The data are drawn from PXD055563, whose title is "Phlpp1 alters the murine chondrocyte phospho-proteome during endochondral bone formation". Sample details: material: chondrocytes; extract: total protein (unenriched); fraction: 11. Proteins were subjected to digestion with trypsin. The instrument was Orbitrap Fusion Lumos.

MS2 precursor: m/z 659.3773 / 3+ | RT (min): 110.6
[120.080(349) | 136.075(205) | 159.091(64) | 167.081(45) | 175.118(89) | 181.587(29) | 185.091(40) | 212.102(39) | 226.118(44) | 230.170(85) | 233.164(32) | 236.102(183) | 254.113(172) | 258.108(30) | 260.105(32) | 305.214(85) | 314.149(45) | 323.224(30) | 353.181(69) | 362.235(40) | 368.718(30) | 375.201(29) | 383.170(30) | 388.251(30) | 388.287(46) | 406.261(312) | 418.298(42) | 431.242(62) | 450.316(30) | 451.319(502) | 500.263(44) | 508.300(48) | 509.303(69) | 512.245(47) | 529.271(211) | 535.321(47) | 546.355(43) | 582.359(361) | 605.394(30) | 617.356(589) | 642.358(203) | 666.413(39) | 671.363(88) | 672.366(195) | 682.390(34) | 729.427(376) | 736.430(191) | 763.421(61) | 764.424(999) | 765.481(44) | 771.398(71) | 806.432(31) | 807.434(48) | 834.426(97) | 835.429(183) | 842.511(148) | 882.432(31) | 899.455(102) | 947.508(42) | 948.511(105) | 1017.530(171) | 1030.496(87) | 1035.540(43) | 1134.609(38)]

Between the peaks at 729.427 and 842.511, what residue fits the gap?
Spacing 113.084 -> leucine or isoleucine (L/I), residue mass 113.084.

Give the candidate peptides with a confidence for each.
(tmtpro)-TPNFPSSVLFMK(tmtpro)
How sure: high

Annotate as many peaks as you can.
120.080 = imm(F), 167.081 = internal-PS-H2O, 185.091 = internal-PS, 212.102 = internal-PN, 305.214 = tag ion, 406.261 = b1, 451.319 = y1, 582.359 = y2, 617.356 = b3, 729.427 = y3, 736.430 = a4, 764.424 = b4, 842.511 = y4, 948.511 = b6, 1017.530 = b7-H2O, 1035.540 = b7, 1134.609 = b8
Probable co-eluting peptide: (tmtpro)-GFYYLMQELPQER [z=3] - 175.118 = y1, 509.303 = b2, 529.271 = y4, 642.358 = y5, 672.366 = b3, 771.398 = y6, 835.429 = b4, 899.455 = y7, 1030.496 = y8